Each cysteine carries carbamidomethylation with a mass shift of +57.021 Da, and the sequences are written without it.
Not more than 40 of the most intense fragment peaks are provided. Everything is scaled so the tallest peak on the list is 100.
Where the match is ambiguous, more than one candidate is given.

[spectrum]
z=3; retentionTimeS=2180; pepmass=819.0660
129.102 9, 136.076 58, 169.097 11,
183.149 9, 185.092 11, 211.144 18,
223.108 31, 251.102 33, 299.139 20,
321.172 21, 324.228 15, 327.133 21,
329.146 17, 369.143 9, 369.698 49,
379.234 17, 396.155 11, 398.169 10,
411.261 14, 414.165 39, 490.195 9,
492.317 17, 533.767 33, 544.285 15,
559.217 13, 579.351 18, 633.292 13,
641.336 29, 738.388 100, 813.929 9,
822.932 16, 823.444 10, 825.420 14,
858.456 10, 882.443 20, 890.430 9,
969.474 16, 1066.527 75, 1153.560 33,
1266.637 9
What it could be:
1. SYYYYAPAPLLSPSGSPPPAGGSR (confidence 99%)
Elemental formula: C114H163N27O34 | Monoisotopic mass: 2454.1856 Da | Explained intensity: 95% | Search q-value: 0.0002 | Species: Toxoplasma gondii
Ions assigned: 136.076 -> imm. Y, 169.097 -> internal-AP, 183.149 -> internal-PL-CO, 185.092 -> internal-SP, 211.144 -> internal-PL, 223.108 -> a2, 251.102 -> b2, 299.139 -> internal-YY-CO, 321.172 -> y7++, 324.228 -> internal-PLL, 327.133 -> internal-YY, 329.146 -> internal-SPSG, 369.698 -> y8++, 379.234 -> internal-PAPL, 396.155 -> b3-H2O, 398.169 -> internal-YYA, 411.261 -> internal-PLLS, 414.165 -> b3, 490.195 -> internal-YYY, 492.317 -> internal-PAPLL, 533.767 -> y12++, 544.285 -> y6, 559.217 -> b4-H2O, 579.351 -> internal-PAPLLS, 641.336 -> y7, 738.388 -> y8, 813.929 -> y18-H2O++, 822.932 -> y18++, 825.420 -> y9, 858.456 -> y19++, 882.443 -> y10, 969.474 -> y11, 1066.527 -> y12, 1153.560 -> y13, 1266.637 -> y14

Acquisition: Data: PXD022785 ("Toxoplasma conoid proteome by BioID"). The biological material was derived from Toxoplasma gondii RH. About 2 billion tachyzoites given 150 µM biotin for 24 h, lysed in RIPA, streptavidin magnetic bead enrichment, on-bead trypsin digestion, C18 desalting; nano-UPLC C18 30-min gradient, Q Exactive DDA top-20 HCD, positive mode. The digest was prepared with trypsin. The instrument was Q Exactive.